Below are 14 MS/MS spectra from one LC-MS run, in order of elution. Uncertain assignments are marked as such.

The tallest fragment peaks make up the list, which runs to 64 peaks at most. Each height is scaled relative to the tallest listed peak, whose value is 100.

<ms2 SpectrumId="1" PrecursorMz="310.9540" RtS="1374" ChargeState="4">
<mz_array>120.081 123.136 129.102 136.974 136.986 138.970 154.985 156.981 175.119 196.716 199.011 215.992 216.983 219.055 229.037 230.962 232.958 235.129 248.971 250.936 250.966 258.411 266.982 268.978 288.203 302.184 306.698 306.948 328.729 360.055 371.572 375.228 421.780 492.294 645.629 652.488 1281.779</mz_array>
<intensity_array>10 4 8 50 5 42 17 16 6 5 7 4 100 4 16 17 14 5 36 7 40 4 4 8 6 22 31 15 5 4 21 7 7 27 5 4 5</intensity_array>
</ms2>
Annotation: 175.119 (y1), 235.129 (b4-NH3(2+)), 288.203 (y2), 306.698 (prec-NH3(4+)), 306.948 (prec-NH3(4+) isotope), 328.729 (y5(2+)), 371.572 (y9(3+)), 421.780 (y7(2+))
Assignment: KRNSVRLVIR
Confidence: highly likely
Competing matches: none in contention

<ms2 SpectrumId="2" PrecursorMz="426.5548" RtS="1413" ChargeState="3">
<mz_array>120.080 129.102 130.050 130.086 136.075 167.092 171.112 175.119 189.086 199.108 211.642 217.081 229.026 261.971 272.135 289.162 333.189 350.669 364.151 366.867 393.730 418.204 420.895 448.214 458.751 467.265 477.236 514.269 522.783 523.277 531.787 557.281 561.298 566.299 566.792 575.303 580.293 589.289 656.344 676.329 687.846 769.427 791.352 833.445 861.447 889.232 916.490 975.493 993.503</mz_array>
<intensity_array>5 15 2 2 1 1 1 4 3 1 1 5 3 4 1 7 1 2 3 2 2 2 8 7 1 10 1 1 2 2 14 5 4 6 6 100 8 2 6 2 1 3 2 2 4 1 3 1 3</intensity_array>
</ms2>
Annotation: 129.102 (b2(2+)), 333.189 (y3), 350.669 (b6-NH3(2+)), 448.214 (y4), 561.298 (y5), 676.329 (y6), 791.352 (y7)
Assignment: KKVMDDLDRAS
Confidence: highly likely
Competing matches: none in contention

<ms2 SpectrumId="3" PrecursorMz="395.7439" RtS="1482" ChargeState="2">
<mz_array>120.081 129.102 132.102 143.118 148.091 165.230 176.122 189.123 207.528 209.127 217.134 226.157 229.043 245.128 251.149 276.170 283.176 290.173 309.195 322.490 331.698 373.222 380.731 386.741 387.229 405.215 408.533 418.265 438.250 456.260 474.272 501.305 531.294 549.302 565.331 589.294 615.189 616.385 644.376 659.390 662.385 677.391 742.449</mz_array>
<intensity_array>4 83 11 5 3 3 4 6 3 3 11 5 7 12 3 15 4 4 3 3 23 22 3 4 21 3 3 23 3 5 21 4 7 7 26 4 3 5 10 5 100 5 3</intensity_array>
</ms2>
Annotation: 120.081 (imm. F), 132.102 (y1), 189.123 (y2), 209.127 (b2-NH3), 217.134 (internal PF-CO), 226.157 (b2), 245.128 (internal PF), 276.170 (internal FK), 283.176 (y5(2+)), 290.173 (y3), 331.698 (y6(2+)), 373.222 (b3), 386.741 (prec-H2O(2+)), 387.229 (prec-NH3(2+)), 418.265 (y4), 474.272 (internal PFKT), 531.294 (internal PFKTG), 565.331 (y5), 644.376 (y6-H2O), 659.390 (b6), 662.385 (y6)
Assignment: KPFKTGL
Confidence: more likely than not
Competing matches: KPTFGKL, less likely
More than one peptide fits the precursor and some of the fragments.

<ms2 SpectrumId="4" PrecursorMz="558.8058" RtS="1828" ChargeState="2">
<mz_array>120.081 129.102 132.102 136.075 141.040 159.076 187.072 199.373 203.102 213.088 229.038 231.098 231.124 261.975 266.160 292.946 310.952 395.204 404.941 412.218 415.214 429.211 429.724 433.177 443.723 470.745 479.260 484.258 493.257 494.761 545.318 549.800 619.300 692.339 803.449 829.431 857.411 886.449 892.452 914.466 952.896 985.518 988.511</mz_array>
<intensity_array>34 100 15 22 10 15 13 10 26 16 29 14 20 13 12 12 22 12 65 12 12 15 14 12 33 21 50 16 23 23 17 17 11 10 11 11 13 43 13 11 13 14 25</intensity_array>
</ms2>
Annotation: 120.081 (imm. F), 132.102 (y1), 266.160 (b2), 395.204 (b3), 443.723 (b7(2+)), 484.258 (b8-H2O(2+)), 493.257 (b8(2+)), 494.761 (y8(2+)), 549.800 (prec-H2O(2+)), 886.449 (b7), 985.518 (b8), 988.511 (y8)
Assignment: KHEKFSEVL
Confidence: more likely than not
Competing matches: none in contention

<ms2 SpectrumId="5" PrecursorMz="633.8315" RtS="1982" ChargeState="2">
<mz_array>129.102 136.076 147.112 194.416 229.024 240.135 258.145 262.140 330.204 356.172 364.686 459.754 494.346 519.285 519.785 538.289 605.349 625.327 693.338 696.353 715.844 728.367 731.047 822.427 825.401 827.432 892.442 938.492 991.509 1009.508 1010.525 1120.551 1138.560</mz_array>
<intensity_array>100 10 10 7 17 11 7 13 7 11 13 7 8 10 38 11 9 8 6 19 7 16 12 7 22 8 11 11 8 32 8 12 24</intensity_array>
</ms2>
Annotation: 129.102 (y1-H2O), 136.076 (imm. Y), 147.112 (y1), 240.135 (b2-H2O), 258.145 (b2), 262.140 (y2), 538.289 (y4), 625.327 (prec-NH3(2+)), 696.353 (y6), 825.401 (y7), 892.442 (b8), 938.492 (y8), 991.509 (y9-H2O), 1009.508 (y9), 1120.551 (b10), 1138.560 (y10)
Assignment: KEAIEGTYIDK
Confidence: almost certain
Competing matches: none in contention

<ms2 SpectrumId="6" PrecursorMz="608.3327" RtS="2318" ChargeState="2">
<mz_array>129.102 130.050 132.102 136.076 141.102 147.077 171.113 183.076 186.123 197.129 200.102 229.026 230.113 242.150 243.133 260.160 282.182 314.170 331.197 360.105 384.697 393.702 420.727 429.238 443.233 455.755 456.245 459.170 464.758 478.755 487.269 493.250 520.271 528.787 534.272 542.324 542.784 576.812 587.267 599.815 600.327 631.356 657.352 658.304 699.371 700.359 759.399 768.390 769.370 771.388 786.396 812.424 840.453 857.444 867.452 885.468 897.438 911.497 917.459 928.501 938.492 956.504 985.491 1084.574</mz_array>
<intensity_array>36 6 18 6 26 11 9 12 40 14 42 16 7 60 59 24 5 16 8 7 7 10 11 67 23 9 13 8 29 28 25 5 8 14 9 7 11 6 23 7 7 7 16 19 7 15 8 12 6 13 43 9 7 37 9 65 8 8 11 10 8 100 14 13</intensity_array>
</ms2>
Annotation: 132.102 (y1), 242.150 (y2-H2O), 243.133 (y2-NH3), 260.160 (y2), 314.170 (y3-NH3), 331.197 (y3), 443.233 (b7(2+)), 478.755 (b8(2+)), 534.272 (b9-NH3(2+)), 542.784 (b9(2+)), 599.815 (prec-NH3(2+)), 867.452 (b7-H2O), 885.468 (b7), 938.492 (b8-H2O), 956.504 (b8)
Assignment: KQEEEKLAQL
Confidence: more likely than not
Competing matches: EVNIKTAEAQL, less likely
More than one peptide fits the precursor and some of the fragments.

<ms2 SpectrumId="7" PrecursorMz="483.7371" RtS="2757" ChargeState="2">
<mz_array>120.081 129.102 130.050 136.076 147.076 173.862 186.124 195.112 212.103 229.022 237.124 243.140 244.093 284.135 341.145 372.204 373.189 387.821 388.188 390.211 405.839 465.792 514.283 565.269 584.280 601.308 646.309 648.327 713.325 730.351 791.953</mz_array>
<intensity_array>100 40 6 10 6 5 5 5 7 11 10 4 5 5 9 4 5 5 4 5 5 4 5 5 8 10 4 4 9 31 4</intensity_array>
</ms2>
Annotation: 120.081 (imm. F), 212.103 (internal PN), 237.124 (y2), 243.140 (b2), 244.093 (internal NE), 341.145 (internal PNE), 372.204 (b3-H2O), 373.189 (b3-NH3), 390.211 (b3), 584.280 (b5-NH3), 601.308 (b5), 713.325 (b6-NH3), 730.351 (b6)
Assignment: KNFPNEFA
Confidence: more likely than not
Competing matches: none in contention

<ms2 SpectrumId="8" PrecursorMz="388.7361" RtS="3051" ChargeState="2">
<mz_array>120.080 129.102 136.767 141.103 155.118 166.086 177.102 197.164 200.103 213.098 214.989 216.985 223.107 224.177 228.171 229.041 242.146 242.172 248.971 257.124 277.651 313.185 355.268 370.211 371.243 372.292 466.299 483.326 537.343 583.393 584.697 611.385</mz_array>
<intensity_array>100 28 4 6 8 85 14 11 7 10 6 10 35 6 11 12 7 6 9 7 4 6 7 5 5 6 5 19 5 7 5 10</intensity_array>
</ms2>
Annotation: 120.080 (imm. F), 166.086 (y1), 200.103 (internal QA), 223.107 (y2), 224.177 (b2-H2O), 257.124 (internal QAG), 313.185 (internal LQA), 355.268 (b3), 466.299 (b4-NH3), 483.326 (b4), 537.343 (b5-NH3), 583.393 (a6), 611.385 (b6)
Assignment: KILQAGF
Confidence: more likely than not
Competing matches: none in contention

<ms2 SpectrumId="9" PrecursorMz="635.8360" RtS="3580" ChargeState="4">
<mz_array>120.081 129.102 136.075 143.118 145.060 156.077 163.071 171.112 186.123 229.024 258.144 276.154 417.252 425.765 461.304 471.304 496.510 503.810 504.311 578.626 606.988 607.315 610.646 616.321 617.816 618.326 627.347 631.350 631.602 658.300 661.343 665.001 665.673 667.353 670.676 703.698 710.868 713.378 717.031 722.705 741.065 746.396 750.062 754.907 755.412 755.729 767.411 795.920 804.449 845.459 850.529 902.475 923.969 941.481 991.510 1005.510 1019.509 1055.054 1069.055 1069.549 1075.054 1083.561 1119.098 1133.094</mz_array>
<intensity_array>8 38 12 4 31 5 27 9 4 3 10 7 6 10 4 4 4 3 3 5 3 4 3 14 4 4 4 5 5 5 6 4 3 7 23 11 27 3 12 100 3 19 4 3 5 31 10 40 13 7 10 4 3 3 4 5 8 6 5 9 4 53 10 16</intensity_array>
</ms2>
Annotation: 136.075 (imm. Y), 143.118 (internal VA-CO), 145.060 (y2-H2O), 163.071 (y2), 171.112 (internal VA), 186.123 (b2), 258.144 (y3-H2O), 276.154 (y3), 578.626 (b15(3+)), 616.321 (b16(3+)), 658.300 (b6), 670.676 (b17(3+)), 703.698 (b18(3+)), 722.705 (b19(3+)), 755.729 (b20(3+)), 1005.510 (b17(2+)), 1083.561 (b19(2+)), 1133.094 (b20(2+))
Assignment: KGEEVDVARAERQHQLYVGVLGS
Confidence: highly likely
Competing matches: none in contention

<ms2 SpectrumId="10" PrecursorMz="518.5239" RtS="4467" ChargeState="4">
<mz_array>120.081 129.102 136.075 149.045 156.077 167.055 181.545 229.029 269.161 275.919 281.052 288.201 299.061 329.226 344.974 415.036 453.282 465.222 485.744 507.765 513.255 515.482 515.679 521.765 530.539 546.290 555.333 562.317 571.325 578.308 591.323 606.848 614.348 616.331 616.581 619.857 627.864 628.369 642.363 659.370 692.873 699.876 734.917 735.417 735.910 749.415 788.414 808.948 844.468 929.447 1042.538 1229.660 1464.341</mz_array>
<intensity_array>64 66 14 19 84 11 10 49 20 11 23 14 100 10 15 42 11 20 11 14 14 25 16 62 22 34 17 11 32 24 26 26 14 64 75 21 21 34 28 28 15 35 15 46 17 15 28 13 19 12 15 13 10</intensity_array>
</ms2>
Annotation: 120.081 (b3-H2O(2+)), 288.201 (y2), 465.222 (b9(2+)), 513.255 (b10-NH3(2+)), 521.765 (b10(2+)), 546.290 (y4), 578.308 (b11(2+)), 591.323 (y10-H2O(2+)), 659.370 (y5), 788.414 (y6), 929.447 (b9), 1042.538 (b10)
Assignment: KGAREENSGLLQELEELR
Confidence: highly likely
Competing matches: none in contention

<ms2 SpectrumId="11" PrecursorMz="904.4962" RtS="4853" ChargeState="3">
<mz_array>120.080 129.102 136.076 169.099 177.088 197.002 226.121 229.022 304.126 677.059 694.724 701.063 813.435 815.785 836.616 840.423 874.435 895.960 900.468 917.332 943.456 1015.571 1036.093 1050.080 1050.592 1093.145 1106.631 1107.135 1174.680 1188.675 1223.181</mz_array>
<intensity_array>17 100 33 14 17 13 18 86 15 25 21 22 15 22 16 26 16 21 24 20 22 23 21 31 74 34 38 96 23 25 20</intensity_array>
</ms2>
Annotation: no ion series assigned
Assignment: unassigned

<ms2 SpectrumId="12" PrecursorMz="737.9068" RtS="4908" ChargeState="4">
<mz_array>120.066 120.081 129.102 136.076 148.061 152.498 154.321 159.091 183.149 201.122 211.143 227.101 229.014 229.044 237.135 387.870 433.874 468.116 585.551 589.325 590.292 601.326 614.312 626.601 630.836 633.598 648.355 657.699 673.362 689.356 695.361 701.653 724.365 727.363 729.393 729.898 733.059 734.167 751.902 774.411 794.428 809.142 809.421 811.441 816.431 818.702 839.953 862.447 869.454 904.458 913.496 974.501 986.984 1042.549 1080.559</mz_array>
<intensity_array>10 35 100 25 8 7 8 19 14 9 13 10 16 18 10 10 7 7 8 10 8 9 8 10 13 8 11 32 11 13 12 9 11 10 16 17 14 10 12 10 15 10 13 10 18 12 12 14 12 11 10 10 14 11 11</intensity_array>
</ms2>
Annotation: no ion series assigned
Assignment: no reliable match

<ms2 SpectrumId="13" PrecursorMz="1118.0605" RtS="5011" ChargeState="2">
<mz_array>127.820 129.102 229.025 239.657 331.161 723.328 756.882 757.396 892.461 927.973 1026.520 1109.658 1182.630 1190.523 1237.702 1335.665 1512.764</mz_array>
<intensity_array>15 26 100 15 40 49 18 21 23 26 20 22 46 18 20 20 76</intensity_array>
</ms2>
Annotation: 331.161 (b3), 723.328 (y7), 756.882 (b13(2+)), 892.461 (b16(2+)), 927.973 (b17(2+)), 1026.520 (b19-H2O(2+)), 1109.658 (b10), 1237.702 (b11), 1512.764 (b13)
Assignment: KSDPSIVRLLQC[+57.0215]DPSSASQF
Confidence: highly likely
Competing matches: none in contention

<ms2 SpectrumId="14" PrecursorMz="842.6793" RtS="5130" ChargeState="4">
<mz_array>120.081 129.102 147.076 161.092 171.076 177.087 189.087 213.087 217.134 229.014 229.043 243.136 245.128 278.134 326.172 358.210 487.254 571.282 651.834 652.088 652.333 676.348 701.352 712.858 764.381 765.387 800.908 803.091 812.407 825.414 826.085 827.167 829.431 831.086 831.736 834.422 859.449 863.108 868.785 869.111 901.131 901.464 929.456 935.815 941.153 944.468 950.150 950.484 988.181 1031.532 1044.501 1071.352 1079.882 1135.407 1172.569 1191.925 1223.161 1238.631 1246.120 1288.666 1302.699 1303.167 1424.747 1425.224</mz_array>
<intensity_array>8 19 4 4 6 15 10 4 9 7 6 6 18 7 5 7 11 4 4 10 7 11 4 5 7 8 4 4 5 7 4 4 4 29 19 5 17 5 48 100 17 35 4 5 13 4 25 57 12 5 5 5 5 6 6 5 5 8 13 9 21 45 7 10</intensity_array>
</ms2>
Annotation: 120.081 (imm. F), 177.087 (y2), 278.134 (y3), 326.172 (internal DLP), 358.210 (internal TKQ), 487.254 (internal PFIE), 701.352 (b12(2+)), 764.381 (y7), 765.387 (b13(2+)), 800.908 (b14(2+)), 831.086 (b22(3+)), 859.449 (y8-H2O), 868.785 (b23(3+)), 901.131 (b24(3+)), 901.464 (b24(3+) isotope), 950.150 (b25(3+)), 950.484 (b25(3+) isotope), 1172.569 (b10), 1246.120 (b22(2+))
Assignment: KC[+57.0215]DLPSRTVDTKQAQDLARSYGIPFIETSA
Confidence: highly likely
Competing matches: none in contention

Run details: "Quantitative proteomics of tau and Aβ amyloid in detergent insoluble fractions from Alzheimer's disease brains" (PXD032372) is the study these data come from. Species sampled: Homo sapiens. Sample details: material: frontal cortex; clinical group: Alzheimer's disease. The peptides result from digestion with Lys-N. The fragmentation method was HCD, and the measurements were made on Orbitrap Eclipse.